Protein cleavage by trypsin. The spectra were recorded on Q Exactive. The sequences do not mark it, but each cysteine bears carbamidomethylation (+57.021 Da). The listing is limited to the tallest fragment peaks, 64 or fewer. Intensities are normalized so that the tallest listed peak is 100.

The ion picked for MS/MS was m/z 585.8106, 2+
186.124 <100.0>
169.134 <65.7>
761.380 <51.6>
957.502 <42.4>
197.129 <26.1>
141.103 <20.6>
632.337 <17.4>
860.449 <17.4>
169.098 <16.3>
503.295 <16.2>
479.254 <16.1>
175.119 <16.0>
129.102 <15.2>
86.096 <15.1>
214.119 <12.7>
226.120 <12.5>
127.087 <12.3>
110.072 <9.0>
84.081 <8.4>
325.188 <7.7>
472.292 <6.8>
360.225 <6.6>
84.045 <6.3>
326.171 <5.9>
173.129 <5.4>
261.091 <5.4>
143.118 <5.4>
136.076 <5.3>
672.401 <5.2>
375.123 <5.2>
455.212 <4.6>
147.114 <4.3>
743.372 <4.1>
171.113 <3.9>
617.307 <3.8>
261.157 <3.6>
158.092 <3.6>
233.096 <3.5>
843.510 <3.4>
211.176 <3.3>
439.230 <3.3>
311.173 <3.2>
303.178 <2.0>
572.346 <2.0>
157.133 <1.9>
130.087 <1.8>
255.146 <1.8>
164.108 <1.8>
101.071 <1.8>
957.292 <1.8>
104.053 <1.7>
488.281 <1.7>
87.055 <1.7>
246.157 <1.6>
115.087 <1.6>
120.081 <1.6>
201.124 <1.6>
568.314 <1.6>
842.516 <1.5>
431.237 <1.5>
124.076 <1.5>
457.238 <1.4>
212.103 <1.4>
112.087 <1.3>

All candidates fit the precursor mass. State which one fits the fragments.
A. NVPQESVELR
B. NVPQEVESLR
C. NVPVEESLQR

Candidate C.

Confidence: secure, 99%
Ion assignments: 84.045 imm E-H2O, 86.096 imm L/I, 87.055 a1, 101.071 imm Q, 112.087 imm R-NH3, 158.092 y1-NH3, 169.134 internal VP-CO, 173.129 internal SL-CO, 175.119 y1, 186.124 a2, 197.129 internal VP, 201.124 internal SL, 214.119 b2, 303.178 y2, 311.173 b3, 326.171 internal PVE, 455.212 internal PVEE, 479.254 y8++, 503.295 y4, 632.337 y5, 743.372 y6-H2O, 761.380 y6, 860.449 y7, 957.502 y8